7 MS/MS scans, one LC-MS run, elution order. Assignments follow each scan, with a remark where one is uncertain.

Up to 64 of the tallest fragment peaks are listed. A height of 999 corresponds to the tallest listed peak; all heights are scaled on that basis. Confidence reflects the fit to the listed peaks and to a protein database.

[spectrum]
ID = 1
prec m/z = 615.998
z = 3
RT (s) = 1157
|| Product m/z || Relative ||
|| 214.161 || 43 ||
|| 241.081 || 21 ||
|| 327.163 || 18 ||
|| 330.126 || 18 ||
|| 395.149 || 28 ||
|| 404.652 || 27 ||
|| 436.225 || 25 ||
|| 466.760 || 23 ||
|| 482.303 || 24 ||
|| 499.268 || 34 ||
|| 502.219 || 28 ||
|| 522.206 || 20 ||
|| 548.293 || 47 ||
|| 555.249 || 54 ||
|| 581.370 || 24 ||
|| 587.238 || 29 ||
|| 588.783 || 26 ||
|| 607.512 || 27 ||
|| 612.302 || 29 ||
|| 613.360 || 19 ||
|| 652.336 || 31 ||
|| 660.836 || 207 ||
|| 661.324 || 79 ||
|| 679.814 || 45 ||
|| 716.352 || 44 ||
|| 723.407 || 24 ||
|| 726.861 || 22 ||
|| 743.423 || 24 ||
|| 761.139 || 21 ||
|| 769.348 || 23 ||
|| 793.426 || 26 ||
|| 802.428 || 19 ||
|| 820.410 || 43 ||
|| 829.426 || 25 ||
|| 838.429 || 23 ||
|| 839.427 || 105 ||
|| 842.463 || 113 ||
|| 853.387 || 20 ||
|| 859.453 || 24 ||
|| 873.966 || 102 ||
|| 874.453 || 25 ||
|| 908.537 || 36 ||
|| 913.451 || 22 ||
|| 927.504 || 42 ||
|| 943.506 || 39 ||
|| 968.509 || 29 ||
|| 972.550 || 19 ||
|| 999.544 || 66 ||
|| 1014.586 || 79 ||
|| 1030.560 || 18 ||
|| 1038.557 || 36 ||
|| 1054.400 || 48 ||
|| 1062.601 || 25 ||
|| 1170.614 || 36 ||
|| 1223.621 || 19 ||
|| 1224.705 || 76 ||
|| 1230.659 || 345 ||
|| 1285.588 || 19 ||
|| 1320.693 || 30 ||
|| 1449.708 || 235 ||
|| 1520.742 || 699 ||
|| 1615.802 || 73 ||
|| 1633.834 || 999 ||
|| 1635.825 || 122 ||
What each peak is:
838.429	y8
1223.621	y12
612.302	y12^2+
1320.693	y13 +P
660.836	y13^2+
1449.708	y14 +E
1520.742	y15 +A
1633.834	y16 +I
873.966	y17^2+ +L
820.410	y8-H2O
652.336	y13-NH3^2+
716.352	y14-H2O^2+
1615.802	y16-H2O
Plausible peptides:
1. VLIAEPEGAKPVSGTSYK, probable, 90%
Calculated monoisotopic mass: 1844.9884 Da
Stretches of unproven order: E7-K10, P11-K18

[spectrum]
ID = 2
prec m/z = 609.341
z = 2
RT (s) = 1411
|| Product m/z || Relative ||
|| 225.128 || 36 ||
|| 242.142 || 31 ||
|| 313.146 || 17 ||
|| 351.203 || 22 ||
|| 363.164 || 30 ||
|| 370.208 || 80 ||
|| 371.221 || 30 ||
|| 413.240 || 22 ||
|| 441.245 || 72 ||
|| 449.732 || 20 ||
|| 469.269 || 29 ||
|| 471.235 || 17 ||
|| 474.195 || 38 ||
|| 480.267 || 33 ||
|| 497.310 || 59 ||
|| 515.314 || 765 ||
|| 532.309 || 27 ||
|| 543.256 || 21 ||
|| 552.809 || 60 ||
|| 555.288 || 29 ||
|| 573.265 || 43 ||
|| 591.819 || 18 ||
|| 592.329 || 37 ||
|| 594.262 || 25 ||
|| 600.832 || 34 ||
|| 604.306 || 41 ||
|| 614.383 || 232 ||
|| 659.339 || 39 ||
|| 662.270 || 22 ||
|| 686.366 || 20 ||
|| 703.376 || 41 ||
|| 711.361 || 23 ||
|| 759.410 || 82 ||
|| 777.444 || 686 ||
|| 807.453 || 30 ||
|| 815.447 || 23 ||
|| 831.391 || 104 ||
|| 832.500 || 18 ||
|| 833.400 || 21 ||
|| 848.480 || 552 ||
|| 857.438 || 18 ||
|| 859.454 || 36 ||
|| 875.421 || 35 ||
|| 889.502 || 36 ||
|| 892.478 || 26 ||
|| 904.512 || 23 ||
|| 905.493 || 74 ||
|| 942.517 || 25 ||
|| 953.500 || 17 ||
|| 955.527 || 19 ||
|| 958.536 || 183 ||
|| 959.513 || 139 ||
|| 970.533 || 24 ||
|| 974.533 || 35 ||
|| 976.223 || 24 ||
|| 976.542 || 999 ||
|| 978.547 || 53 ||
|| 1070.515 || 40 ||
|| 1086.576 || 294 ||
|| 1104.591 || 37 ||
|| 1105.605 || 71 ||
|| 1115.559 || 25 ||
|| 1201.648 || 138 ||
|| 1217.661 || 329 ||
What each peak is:
515.314	y5
614.383	y6 +V
777.444	y7 +Y
848.480	y8 +A
976.542	y9 +Q
1104.591	y10 +Q
552.809	y10^2+
370.208	b3 +LQQ
441.245	b4 +A
604.306	b5 +Y
703.376	b6 +V
857.438	b8 +PG
970.533	b9 +L
497.310	y5-H2O
958.536	y9-H2O
959.513	y9-NH3
480.267	y9-NH3^2+
1086.576	y10-H2O
953.500	b9-NH3
600.832	precursor-NH3^2+
363.164	internal QAY
Plausible peptides:
1. LQQAYVPGLTK, confident, 99%
Calculated monoisotopic mass: 1216.6816 Da
Stretches of unproven order: P7-G8, T10-K11

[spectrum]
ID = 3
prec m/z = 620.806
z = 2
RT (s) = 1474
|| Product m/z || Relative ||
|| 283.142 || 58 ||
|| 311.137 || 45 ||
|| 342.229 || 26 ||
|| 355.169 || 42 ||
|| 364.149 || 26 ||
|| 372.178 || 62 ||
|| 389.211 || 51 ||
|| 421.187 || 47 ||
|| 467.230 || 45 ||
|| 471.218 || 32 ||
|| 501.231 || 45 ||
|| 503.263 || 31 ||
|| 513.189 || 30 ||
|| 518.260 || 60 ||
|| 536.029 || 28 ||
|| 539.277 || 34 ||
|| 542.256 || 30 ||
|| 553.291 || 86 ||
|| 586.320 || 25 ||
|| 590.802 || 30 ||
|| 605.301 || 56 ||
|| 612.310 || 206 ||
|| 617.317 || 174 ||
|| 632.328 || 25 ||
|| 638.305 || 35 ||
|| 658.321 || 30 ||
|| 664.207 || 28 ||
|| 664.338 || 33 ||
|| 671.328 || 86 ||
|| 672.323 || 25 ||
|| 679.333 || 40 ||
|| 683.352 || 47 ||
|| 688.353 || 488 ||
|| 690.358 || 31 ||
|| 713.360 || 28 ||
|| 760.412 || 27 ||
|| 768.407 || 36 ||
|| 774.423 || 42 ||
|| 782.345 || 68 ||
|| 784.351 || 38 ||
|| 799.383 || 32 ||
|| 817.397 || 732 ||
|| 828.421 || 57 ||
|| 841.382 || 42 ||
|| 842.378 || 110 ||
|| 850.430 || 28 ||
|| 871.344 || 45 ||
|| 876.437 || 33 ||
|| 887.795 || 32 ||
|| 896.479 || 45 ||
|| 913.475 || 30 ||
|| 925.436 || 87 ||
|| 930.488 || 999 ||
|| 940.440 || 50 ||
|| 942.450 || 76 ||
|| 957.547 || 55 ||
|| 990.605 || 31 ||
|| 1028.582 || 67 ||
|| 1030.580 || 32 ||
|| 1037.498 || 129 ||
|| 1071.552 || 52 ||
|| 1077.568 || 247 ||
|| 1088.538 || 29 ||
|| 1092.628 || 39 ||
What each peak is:
389.211	y3 +NQK
518.260	y4 +E
617.317	y5 +V
688.353	y6 +A
817.397	y7 +E
930.488	y8 +I
1077.568	y9 +F
539.277	y9^2+
311.137	b2 +YF
372.178	y3-NH3
501.231	y4-NH3
671.328	y6-NH3
799.383	y7-H2O
913.475	y8-NH3
283.142	a2
612.310	precursor-NH3^2+
471.218	internal VENQ
Plausible peptides:
1. YFIEAVENQK, confident, 99%
Calculated monoisotopic mass: 1239.6136 Da
Stretches of unproven order: N8-K10

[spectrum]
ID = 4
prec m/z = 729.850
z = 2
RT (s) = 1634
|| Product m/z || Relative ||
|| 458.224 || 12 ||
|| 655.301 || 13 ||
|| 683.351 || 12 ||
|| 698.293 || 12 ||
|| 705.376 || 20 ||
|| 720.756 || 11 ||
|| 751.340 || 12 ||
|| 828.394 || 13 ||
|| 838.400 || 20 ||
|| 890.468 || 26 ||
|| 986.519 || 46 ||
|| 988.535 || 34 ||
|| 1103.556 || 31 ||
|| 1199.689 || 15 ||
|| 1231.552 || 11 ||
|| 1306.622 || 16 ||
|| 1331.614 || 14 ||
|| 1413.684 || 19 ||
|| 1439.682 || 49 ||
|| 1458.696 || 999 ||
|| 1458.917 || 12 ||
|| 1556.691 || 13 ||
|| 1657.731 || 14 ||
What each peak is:
1231.552	y10
458.224	b4
1458.696	precursor
Plausible peptides:
1. KVDDYNFGTMLR, possible, 60%

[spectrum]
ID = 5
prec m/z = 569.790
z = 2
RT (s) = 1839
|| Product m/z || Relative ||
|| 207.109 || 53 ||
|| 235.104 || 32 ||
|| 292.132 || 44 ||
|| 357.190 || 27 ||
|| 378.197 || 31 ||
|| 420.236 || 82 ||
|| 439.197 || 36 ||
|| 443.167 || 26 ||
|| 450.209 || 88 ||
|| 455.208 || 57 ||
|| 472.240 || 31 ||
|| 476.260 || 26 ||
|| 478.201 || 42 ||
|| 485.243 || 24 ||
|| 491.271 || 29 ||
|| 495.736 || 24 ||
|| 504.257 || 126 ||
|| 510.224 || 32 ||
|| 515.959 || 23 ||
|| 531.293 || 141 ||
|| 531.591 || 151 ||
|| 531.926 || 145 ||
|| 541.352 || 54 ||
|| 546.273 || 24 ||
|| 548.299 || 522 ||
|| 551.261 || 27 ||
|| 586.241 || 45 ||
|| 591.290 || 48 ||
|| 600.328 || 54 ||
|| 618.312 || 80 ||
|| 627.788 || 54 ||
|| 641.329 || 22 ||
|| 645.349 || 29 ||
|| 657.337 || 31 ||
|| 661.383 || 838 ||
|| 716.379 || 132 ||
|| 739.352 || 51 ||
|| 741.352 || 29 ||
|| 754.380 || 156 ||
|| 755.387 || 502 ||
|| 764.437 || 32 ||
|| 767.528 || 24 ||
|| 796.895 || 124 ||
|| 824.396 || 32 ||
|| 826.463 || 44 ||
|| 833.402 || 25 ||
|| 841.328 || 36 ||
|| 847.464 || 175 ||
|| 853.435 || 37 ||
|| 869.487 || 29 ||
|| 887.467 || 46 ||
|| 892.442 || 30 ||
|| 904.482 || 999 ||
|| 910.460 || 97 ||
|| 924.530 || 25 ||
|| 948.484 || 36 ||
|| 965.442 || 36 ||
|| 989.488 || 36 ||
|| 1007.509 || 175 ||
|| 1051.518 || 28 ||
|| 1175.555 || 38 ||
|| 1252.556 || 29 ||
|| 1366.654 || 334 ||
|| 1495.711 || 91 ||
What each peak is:
420.236	y4
491.271	y5 +A
548.299	y6 +G
661.383	y7 +L
847.464	y8 +W
904.482	y9 +G
235.104	b2 +SF
292.132	b3 +G
478.201	b4 +W
591.290	b5 +L
887.467	y9-NH3
207.109	a2
450.209	a4
357.190	internal GWL
504.257	internal FGWL
Plausible peptides:
1. SFGWLGASVSK, probable, 90%
Calculated monoisotopic mass: 1137.5819 Da
Stretches of unproven order: S1-F2, S8-K11

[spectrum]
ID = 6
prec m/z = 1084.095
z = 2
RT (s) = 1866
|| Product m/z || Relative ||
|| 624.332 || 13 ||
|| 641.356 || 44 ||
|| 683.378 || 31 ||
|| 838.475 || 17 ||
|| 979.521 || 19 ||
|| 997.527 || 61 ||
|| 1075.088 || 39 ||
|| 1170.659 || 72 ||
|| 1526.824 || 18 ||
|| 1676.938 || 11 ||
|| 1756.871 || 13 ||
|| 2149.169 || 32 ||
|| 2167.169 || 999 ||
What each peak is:
683.378	y6
1170.659	y11
1526.824	y15
641.356	b7
997.527	b11
624.332	b7-NH3
979.521	b11-H2O
1075.088	precursor-H2O^2+
2167.169	precursor
Plausible peptides:
1. NLLAAGTPTGTPPPPVPVNPTR, possible, 60%

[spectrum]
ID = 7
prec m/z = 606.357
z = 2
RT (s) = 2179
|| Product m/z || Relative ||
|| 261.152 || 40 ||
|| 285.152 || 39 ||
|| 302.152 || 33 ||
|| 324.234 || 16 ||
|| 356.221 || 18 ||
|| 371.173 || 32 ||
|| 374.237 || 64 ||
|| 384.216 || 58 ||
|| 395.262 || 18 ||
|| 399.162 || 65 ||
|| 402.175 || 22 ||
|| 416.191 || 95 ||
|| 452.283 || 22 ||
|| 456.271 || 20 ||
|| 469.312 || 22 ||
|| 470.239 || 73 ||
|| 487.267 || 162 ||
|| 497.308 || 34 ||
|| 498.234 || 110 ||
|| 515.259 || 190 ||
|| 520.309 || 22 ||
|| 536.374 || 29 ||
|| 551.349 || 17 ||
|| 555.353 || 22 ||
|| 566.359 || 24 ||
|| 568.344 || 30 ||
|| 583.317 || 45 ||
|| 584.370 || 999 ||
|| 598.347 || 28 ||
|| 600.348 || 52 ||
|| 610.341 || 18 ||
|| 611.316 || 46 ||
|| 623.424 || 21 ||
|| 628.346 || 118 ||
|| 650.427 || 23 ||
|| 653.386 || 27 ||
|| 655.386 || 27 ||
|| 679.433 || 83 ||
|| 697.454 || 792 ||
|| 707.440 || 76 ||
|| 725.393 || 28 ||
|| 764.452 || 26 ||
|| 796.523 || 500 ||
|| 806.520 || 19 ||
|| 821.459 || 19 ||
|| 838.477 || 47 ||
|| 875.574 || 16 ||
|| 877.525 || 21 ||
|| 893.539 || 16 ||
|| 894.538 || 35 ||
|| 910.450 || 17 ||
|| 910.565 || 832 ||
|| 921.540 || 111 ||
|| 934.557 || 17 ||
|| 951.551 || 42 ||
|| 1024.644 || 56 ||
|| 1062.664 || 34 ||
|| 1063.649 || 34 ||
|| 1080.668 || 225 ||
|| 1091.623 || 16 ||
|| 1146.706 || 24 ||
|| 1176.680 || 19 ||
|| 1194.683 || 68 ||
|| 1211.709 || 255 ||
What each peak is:
261.152	y2 +NK
374.237	y3 +I
584.370	y5 +PL
697.454	y6 +L
796.523	y7 +V
910.565	y8 +N
1080.668	y10 +GI
302.152	b3 +MGI
416.191	b4 +N
515.259	b5 +V
628.346	b6 +L
725.393	b7 +P
838.477	b8 +L
951.551	b9 +I
469.312	y4-H2O
893.539	y8-NH3
1063.649	y10-NH3
399.162	b4-NH3
498.234	b5-NH3
610.341	b6-H2O
611.316	b6-NH3
821.459	b8-NH3
487.267	a5
600.348	a6
1211.709	precursor
285.152	internal GIN
Plausible peptides:
1. MGINVLPLINK, confident, 99%
Calculated monoisotopic mass: 1210.7108 Da
Stretches of unproven order: G2-I3, N10-K11

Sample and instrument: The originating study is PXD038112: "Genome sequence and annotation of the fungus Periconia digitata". organism=Periconia digitata. Conditions of this sample: strain: Y3 (CNCM I-4278); material: mycelium. Peptides were generated by digestion with trypsin. Data acquired on timsTOF Pro.